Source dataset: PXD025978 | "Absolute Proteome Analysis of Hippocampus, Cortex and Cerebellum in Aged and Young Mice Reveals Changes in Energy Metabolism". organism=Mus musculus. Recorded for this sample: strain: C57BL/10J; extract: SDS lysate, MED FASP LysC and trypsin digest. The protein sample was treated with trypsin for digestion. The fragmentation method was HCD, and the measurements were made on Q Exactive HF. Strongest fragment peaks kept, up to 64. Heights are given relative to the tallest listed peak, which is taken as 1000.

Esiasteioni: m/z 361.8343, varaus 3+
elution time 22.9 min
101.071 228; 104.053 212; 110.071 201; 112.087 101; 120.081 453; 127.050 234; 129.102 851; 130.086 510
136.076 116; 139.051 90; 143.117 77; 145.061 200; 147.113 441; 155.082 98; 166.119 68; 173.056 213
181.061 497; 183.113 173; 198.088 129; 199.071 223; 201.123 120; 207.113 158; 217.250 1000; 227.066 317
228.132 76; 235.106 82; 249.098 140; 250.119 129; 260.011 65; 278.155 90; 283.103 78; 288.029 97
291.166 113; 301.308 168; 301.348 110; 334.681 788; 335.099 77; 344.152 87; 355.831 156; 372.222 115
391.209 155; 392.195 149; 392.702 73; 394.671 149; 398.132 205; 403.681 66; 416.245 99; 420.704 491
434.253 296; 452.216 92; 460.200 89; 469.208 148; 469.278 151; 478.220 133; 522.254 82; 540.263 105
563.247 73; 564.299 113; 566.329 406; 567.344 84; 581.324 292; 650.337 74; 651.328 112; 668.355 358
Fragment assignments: 147.11 -> y1; 278.16 -> y2; 434.25 -> y3; 581.32 -> y4; 291.17 -> y4 2+; 668.36 -> y5; 334.68 -> y5 2+; 392.20 -> y6 2+; 420.70 -> y7 2+; 478.22 -> y8 2+; 129.10 -> y1-H2O; 130.09 -> y1-NH3; 416.25 -> y3-H2O; 564.30 -> y4-NH3; 651.33 -> y5-NH3; 227.07 -> b2-NH3; 283.10 -> b3-H2O; 398.13 -> b4-H2O; 394.67 -> b7-H2O 2+; 101.07 -> a1; 355.83 -> parent-H2O 3+; 145.06 -> int. DG-CO; 173.06 -> int. DG; 207.11 -> int. SF-CO; 235.11 -> int. SF; 391.21 -> int. SFR; 522.25 -> int. SFRM; 104.05 -> M immonium; 112.09 -> R-NH3 immonium; 120.08 -> F immonium
First choice: QDGDSFRMK
Reliability: confident
Alternatives: none
Modifications: none | Monoisotopic mass: 1082.4815 Da | Precursor mass error: -0.4 ppm | Backbone bonds with an ion: 8 of 8 | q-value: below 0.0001 | Measured neutral mass: 1082.481 Da | Residues whose order the peaks leave open: none